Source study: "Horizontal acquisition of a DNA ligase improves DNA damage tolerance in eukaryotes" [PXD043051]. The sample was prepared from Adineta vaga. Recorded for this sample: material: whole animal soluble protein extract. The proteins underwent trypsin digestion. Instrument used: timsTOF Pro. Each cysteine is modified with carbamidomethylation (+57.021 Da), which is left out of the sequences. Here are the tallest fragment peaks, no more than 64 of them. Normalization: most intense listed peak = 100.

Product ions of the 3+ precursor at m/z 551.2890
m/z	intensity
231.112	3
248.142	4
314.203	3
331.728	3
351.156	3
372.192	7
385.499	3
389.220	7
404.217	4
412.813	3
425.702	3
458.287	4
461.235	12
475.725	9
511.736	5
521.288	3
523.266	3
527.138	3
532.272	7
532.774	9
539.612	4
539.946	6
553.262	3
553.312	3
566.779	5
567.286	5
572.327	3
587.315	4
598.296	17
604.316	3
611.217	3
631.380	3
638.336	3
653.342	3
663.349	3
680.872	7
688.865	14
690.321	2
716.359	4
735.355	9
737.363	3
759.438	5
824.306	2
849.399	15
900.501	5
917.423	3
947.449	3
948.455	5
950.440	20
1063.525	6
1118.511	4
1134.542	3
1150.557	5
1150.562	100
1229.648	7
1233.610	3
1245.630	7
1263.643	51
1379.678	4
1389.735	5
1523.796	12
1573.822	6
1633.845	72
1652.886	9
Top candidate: QFLISLTNHHGAEGK (50%) / QFLLSLTNHHGAEGK (50%)
Annotated peaks, taking the likeliest candidate:
y11 1150.562
y12 1263.643
y9 950.440
y6 598.296
y8 849.399
y13++ 688.865
y14 1523.796
y5 461.235
y9++ 475.725
y7 735.355
y10++ isotope 532.774
y12-H2O 1245.630
y10++ 532.272
b3 389.220
b3-NH3 372.192
y10 1063.525
y11-H2O++ isotope 567.286
y11-H2O++ 566.779
b13-NH3++ 716.359
a2 248.142
b10-H2O++ 587.315
y4 404.217
y10-H2O++ 523.266